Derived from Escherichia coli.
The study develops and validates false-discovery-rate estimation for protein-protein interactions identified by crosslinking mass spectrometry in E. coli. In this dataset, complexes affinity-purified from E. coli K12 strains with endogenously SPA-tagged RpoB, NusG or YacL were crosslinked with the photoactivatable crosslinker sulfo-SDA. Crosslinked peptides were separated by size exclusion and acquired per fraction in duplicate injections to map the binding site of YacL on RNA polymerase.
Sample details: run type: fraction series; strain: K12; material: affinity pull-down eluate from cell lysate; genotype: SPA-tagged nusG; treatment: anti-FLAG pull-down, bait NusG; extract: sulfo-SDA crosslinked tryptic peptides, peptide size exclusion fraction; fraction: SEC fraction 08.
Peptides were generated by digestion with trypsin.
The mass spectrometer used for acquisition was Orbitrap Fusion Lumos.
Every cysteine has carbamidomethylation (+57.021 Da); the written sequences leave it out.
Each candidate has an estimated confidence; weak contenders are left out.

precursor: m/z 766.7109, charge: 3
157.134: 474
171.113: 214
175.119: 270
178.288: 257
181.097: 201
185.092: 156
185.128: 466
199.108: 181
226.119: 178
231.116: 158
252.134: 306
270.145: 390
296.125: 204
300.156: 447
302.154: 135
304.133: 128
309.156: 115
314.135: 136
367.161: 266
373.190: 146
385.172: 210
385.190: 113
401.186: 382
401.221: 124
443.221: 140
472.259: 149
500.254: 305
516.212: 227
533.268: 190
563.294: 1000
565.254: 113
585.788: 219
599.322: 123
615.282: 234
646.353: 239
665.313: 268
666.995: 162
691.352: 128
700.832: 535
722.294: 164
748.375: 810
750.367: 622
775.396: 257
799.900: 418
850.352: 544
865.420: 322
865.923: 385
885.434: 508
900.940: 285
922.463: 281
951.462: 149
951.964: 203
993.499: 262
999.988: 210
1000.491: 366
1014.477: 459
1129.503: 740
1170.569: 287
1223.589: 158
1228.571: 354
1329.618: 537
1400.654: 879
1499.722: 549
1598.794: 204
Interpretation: LADPTAMVVATVDEHGQPYQR (99%)
Formula: C99H156N28O33S | Precursor mass error: -0.1 ppm | Explained intensity: 78% | Bonds covered: 17 of 20 | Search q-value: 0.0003 | Protein match: Pyridoxine/pyridoxamine 5'-phosphate oxidase (pdxH, Q8X647) | Protein positions: 47-67 | Species: Escherichia coli | Measured neutral mass: 2297.111 Da
Ion assignments: 175.119 y1, 563.294 y4, 691.352 y5, 748.375 y6, 885.434 y7, 443.221 y7(2+), 1014.477 y8, 1129.503 y9, 565.254 y9(2+), 1228.571 y10, 1329.618 y11, 665.313 y11(2+), 1400.654 y12, 700.832 y12(2+), 1499.722 y13, 750.367 y13(2+), 1598.794 y14, 799.900 y14(2+), 865.420 y15(2+), 900.940 y16(2+), 951.462 y17(2+), 999.988 y18(2+), 666.995 y18(3+), 185.128 b2, 300.156 b3, 157.134 a2, 171.113 internal-VA, 181.097 internal-PT-18, 199.108 internal-PT, 226.119 internal-QP, 231.116 internal-MV, 252.134 internal-PTA-18, 270.145 internal-PTA, 296.125 internal-DPT-18, 302.154 internal-AMV, 304.133 internal-TAM, 314.135 internal-DPT, 385.172 internal-ADPT, 401.186 internal-PTAM, 401.221 internal-AMVV, 500.254 internal-PTAMV, 599.322 internal-PTAMVV, 865.923 y15(2+) isotope, 951.964 y17(2+) isotope, 1000.491 y18(2+) isotope